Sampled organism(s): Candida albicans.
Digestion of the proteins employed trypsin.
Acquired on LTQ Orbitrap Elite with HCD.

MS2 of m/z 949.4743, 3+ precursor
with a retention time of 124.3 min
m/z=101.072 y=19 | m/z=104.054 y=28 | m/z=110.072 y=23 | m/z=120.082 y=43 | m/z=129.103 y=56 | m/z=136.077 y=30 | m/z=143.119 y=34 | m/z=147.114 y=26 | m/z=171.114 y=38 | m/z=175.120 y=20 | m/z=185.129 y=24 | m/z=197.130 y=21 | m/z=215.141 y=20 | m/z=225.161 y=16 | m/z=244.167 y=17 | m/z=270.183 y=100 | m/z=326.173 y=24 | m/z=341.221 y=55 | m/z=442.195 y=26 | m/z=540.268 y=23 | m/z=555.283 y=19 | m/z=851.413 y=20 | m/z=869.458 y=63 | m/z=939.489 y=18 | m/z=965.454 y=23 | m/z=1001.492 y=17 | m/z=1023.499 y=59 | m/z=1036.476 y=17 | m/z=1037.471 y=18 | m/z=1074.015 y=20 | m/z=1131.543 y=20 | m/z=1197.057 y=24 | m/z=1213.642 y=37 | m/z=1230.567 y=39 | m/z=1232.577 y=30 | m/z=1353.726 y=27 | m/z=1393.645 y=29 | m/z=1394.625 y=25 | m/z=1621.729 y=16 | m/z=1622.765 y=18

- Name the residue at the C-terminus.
  Arginine, symbol R.

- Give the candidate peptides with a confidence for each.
  LGVIAMN[+0.9840]TPVEVDIYGHANSTNVMGSR
ID confidence: 98%

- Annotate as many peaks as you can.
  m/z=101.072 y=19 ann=? | m/z=104.054 y=28 ann=imm(M) | m/z=110.072 y=23 ann=imm(H) | m/z=120.082 y=43 ann=? | m/z=129.103 y=56 ann=? | m/z=136.077 y=30 ann=imm(Y) | m/z=143.119 y=34 ann=a(2) | m/z=147.114 y=26 ann=? | m/z=171.114 y=38 ann=b(2) | m/z=175.120 y=20 ann=y(1) | m/z=185.129 y=24 ann=int(IA) | m/z=197.130 y=21 ann=int(PV) | m/z=215.141 y=20 ann=? | m/z=225.161 y=16 ann=? | m/z=244.167 y=17 ann=? | m/z=270.183 y=100 ann=b(3) | m/z=326.173 y=24 ann=int(PVE) | m/z=341.221 y=55 ann=int(GVIA) | m/z=442.195 y=26 ann=? | m/z=540.268 y=23 ann=int(PVEVD) | m/z=555.283 y=19 ann=? | m/z=851.413 y=20 ann=y(8) | m/z=869.458 y=63 ann=? | m/z=939.489 y=18 ann=? | m/z=965.454 y=23 ann=y(9) | m/z=1001.492 y=17 ann=? | m/z=1023.499 y=59 ann=y(19)++ | m/z=1036.476 y=17 ann=y(10) | m/z=1037.471 y=18 ann=y(10) M+1 | m/z=1074.015 y=20 ann=y(20)++ | m/z=1131.543 y=20 ann=y(21)++ | m/z=1197.057 y=24 ann=y(22)++ | m/z=1213.642 y=37 ann=? | m/z=1230.567 y=39 ann=y(12) | m/z=1232.577 y=30 ann=y(23)++ | m/z=1353.726 y=27 ann=? | m/z=1393.645 y=29 ann=y(13) | m/z=1394.625 y=25 ann=? | m/z=1621.729 y=16 ann=y(15) | m/z=1622.765 y=18 ann=?

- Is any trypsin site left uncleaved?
  Zero.

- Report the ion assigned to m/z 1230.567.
  At m/z 1230.567 the ion is y(12), which denotes the last 12 residues (GHANSTNVMGSR), charge 1+.